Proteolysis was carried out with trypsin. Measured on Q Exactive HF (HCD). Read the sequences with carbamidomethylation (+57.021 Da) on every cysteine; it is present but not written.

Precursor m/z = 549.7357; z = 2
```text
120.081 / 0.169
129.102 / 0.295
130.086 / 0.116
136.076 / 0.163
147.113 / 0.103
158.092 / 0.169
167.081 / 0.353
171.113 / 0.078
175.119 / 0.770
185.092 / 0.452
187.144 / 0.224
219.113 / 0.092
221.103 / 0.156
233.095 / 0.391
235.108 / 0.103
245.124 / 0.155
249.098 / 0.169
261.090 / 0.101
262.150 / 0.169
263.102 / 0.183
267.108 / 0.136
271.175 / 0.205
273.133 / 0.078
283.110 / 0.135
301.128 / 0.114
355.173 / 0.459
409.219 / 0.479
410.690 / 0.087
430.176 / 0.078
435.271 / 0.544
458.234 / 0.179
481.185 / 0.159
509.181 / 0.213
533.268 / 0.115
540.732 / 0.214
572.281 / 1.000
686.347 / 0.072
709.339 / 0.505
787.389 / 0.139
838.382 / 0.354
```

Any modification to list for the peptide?
No, none.

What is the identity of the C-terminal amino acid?
R = arginine.

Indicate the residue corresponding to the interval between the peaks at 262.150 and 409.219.
Delta = 147.069; match: phenylalanine (F) (residue mass 147.068).

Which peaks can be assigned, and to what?
120.081 [immonium F], 136.076 [immonium Y], 158.092 [y1-NH3+], 175.119 [y1+], 233.095 [a2+], 235.108 [internal-FS], 245.124 [y2-NH3+], 249.098 [internal-EH-H2O], 261.090 [b2+], 262.150 [y2+], 267.108 [internal-EH], 273.133 [internal-HY-CO], 301.128 [internal-HY], 355.173 [y5++], 409.219 [y3+], 410.690 [y6-H2O++], 509.181 [b4-H2O+], 540.732 [precursor-H2O++], 572.281 [y4+], 709.339 [y5+], 838.382 [y6+]

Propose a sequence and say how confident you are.
EMEHYFSR (0.99)

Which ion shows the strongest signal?
Peak at m/z 572.281, assigned y4+: the last 4 residues (YFSR), charge 1+.

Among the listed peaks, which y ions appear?
y1, y2, y3, y4, y5 and y6.